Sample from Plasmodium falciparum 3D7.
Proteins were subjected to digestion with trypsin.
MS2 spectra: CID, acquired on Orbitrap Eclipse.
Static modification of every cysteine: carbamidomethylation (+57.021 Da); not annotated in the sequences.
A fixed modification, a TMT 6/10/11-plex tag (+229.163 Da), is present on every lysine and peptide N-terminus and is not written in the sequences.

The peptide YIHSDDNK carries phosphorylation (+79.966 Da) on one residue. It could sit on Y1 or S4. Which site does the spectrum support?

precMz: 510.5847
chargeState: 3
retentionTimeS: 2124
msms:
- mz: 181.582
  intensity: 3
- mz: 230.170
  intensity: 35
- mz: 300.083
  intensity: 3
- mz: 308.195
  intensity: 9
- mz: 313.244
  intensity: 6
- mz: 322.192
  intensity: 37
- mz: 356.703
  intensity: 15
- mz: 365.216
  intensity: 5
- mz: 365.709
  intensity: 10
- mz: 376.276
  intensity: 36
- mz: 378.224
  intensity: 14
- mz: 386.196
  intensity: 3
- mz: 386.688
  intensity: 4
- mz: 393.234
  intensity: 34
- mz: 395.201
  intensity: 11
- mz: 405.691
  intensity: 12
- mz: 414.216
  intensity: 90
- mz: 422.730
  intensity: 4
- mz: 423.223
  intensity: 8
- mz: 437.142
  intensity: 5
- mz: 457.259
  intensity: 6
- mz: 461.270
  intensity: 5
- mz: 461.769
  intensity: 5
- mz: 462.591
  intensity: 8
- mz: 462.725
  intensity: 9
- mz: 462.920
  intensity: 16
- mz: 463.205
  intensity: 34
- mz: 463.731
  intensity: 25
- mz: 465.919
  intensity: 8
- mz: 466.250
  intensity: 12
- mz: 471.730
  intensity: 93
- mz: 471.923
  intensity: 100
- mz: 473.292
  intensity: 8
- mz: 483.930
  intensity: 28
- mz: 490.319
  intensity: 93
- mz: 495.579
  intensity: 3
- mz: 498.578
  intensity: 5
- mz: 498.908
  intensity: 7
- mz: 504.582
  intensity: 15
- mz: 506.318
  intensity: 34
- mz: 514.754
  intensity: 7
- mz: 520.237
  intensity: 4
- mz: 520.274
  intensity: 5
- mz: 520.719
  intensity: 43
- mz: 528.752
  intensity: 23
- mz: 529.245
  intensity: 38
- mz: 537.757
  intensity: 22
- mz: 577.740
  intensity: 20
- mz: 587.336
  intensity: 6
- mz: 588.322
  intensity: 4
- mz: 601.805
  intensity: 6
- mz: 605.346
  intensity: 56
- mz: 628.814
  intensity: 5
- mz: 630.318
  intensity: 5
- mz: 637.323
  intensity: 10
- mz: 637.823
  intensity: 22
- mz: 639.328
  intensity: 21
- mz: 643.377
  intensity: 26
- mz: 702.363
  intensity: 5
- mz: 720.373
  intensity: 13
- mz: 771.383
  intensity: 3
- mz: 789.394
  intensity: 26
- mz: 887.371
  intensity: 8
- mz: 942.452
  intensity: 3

There is a fit between b3++ at 322.192, b1 at 393.234 and b2 at 506.318 and S4, and none between b3++ at 322.192, b1 at 393.234 and b2 at 506.318 and Y1. Answer: S4 (YIHS(ph)DDNK).

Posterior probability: 99%
Marked peaks:
* 230.170 = cleaved tag
* 322.192 = b3++
* 356.703 = b4-H3PO4++
* 376.276 = y1
* 393.234 = b1
* 395.201 = y5-H3PO4++
* 405.691 = b4++
* 414.216 = b5-H3PO4++
* 463.205 = b5++
* 463.731 = y6-H3PO4++
* 471.730 = b6-H3PO4++
* 473.292 = y2-NH3
* 490.319 = y2
* 504.582 = parent-H2O+++
* 506.318 = b2
* 520.274 = y7-H3PO4++
* 520.719 = b6++
* 528.752 = b7-H3PO4++
* 577.740 = b7++
* 587.336 = y3-H2O
* 588.322 = y3-NH3
* 605.346 = y3
* 643.377 = b3
* 702.363 = y4-H2O
* 720.373 = y4
* 789.394 = y5-H3PO4
* 887.371 = y5
* 942.452 = b6-H3PO4